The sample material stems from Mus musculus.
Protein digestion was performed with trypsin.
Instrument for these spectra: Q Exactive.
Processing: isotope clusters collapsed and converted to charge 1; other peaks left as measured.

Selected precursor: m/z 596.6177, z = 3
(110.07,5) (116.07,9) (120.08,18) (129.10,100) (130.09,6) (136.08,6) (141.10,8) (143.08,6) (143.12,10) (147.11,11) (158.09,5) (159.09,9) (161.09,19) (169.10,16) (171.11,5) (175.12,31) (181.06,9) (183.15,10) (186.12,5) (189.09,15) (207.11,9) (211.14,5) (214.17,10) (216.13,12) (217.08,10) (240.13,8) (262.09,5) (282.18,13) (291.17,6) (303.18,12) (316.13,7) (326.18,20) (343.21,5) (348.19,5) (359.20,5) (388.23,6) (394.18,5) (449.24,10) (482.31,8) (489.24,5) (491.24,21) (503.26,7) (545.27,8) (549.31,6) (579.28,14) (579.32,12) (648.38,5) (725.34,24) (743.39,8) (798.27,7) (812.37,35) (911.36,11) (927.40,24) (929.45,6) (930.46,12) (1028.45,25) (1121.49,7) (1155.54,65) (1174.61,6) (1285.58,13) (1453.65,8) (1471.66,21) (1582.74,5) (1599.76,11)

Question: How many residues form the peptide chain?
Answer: Peptide length = 15 residues.

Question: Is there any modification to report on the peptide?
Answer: Negative.

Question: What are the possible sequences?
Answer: {"TSKWEKTDSFSCNVR": "very high"}

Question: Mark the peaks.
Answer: y1 = 175.12 | y3 = 388.23 | y4 = 491.24 | y6 = 725.34 | y7 = 812.37 | y8 = 927.40 | y9 = 1028.45 | y11 = 1285.58 | y12 = 1471.66 | y13 = 1599.76 | b2 = 189.09 | b3(2+) = 159.09 | b4 = 503.26 | y1-NH3 = 158.09 | y12-H2O = 1453.65 | y13-NH3 = 1582.74 | a2 = 161.09 | WEKT internal = 545.27 | imm(F) = 120.08

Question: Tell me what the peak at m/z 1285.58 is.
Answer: The ion y11 gives the peak at m/z 1285.58; it corresponds to the last 11 residues (EKTDSFSCNVR), charge 1+.

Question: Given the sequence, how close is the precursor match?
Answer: The theoretical m/z is 596.6176, which gives an error of +0.2 ppm.

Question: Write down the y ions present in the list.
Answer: y1, y3, y4, y6, y7, y8, y9, y11, y12 and y13.